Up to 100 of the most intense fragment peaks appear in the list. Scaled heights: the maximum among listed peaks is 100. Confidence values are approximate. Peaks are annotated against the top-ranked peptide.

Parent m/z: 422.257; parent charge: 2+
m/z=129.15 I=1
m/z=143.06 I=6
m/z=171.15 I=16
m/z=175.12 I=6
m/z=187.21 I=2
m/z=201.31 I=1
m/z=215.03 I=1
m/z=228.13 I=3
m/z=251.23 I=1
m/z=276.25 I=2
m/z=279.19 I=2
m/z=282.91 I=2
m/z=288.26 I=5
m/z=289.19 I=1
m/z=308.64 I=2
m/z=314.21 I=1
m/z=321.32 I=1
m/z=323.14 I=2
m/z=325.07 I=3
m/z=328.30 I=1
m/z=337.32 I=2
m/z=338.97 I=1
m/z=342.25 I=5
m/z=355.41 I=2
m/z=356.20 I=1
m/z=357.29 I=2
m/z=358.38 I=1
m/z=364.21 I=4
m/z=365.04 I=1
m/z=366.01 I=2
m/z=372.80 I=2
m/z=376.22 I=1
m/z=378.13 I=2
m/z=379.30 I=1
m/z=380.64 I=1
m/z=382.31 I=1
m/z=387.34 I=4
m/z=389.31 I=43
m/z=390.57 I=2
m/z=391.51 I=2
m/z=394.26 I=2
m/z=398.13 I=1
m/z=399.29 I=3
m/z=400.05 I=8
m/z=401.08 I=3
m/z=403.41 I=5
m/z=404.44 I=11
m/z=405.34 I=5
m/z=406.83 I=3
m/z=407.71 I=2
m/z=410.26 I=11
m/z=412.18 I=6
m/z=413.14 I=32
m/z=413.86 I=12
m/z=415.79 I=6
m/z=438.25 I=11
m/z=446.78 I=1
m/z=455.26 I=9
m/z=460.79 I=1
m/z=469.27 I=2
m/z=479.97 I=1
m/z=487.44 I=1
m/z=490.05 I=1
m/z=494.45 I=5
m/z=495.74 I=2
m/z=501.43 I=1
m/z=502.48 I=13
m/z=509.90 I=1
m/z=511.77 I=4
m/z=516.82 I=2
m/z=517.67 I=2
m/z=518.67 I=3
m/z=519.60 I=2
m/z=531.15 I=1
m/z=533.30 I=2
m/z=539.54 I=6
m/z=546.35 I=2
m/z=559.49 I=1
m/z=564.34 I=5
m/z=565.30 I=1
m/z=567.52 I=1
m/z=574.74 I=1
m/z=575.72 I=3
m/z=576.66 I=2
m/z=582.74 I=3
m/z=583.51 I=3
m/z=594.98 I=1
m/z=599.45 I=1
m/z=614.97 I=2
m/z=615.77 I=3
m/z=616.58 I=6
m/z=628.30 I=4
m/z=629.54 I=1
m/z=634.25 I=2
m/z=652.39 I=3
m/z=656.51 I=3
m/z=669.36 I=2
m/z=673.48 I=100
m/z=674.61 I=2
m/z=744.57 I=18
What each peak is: 175.12 is y1 +R, 288.26 is y2 +L, 389.31 is y3 +T, 502.48 is y4 +I, 673.48 is y6 +GN, 744.57 is y7 +A, 372.80 is y7 2+, 171.15 is b2 +VA, 228.13 is b3 +G, 342.25 is b4 +N, 455.26 is b5 +I, 656.51 is y6-NH3, 438.25 is b5-NH3, 652.39 is b7-NH3, 413.14 is p-H2O 2+, 674.61 is y6 isotope
Ranked matches:
* VAGNITLR - 99%
PTMs: none
Monoisotopic mass: 842.4974 Da
Matched intensity: 55%
Bonds covered: 7 of 7

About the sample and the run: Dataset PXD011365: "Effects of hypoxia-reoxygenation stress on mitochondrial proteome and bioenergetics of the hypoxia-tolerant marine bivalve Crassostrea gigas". Material from Magallana gigas was analysed. Recorded for this sample: material: gill mitochondria. Proteolysis was carried out with trypsin. The experiment used CID for fragmentation. Expect fragment mass errors of up to 0.5 m/z.